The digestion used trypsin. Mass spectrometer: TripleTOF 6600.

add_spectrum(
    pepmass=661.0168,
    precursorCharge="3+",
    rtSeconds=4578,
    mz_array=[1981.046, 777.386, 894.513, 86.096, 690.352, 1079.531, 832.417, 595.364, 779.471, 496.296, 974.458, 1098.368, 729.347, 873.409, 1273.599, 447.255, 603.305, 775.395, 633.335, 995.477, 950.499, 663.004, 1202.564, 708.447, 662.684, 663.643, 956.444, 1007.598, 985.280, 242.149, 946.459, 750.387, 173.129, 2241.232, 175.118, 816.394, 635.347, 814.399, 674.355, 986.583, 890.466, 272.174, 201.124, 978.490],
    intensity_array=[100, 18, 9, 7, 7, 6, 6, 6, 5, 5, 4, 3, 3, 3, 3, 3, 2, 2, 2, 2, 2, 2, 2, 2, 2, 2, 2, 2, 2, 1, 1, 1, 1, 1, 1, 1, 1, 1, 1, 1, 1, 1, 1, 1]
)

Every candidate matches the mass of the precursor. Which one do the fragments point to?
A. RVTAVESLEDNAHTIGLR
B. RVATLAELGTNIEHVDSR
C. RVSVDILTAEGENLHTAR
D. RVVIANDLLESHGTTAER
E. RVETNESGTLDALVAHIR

RVETNESGTLDALVAHIR, labeled E. Matching b and y ions: 2 for A, 2 for B, 1 for C, 1 for D and 12 for E.

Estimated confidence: 0.99
Ions assigned:
86.096	immonium L/I
175.118	y1
496.296	y4
595.364	y5
708.447	y6
729.347	b6
816.394	b7
873.409	b8
894.513	y8
946.459	a9
956.444	b9-H2O
974.458	b9
1007.598	y9
1202.564	b11
1273.599	b12
1981.046	p
Likely interfering peptide: MKVAILSGSVYGTAEEVAR (3+, m/z 661.02): y5 603.305, y7 775.395, y8 832.417, y9 995.477